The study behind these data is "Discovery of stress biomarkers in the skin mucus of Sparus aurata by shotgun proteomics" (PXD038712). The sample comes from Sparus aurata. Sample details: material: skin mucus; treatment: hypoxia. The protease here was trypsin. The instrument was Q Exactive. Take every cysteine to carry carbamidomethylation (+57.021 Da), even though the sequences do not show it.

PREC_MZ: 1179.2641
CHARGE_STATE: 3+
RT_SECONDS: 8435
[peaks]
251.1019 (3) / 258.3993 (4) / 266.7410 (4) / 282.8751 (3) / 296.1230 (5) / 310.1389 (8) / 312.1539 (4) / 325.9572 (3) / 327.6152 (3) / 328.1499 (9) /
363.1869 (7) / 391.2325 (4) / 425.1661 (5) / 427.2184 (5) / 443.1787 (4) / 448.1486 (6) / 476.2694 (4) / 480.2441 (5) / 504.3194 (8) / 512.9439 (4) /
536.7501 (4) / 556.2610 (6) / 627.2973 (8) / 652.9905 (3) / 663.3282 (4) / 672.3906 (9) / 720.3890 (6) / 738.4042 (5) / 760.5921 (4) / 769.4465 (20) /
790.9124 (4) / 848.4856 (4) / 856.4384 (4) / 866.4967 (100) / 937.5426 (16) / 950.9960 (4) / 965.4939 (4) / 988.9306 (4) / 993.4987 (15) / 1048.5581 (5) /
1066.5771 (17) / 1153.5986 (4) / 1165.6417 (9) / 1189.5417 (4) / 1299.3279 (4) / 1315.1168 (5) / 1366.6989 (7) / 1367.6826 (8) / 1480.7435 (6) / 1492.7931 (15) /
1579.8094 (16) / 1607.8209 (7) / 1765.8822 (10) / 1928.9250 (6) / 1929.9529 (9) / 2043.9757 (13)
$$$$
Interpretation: ISVDEALQHPYINVWYDPTEVEAPPPVITDK
Assignment confidence: very high
Mods: none
Formula: C163H243N37O51
Calculated monoisotopic mass: 3534.7559 Da
Error: +4.1 ppm
Backbone bonds with an ion: 16 of 30
Protein: Stress-activated protein kinase JNK (MAPK8, A0A671YDI0)
Position in protein: 362-392
Peaks accounted for: y3 363.1869; y4 476.2694; y6 672.3906; y7 769.4465; y8 866.4967; y9 937.5426; y10 1066.5771; y11 1165.6417; y14 1492.7931; y15 1607.8209; b8 856.4384; b9 993.4987; b12 1366.6989; b13 1480.7435; b14 1579.8094; b15 1765.8822; b17 2043.9757; y8-H2O 848.4856; y10-H2O 1048.5581; int. PTE-H2O 310.1389; int. PTE 328.1499; int. PPPV 391.2325; int. PTEV 427.2184; int. DPTE 443.1787; int. PPPVI 504.3194; int. PTEVE 556.2610; int. PTEVEA 627.2973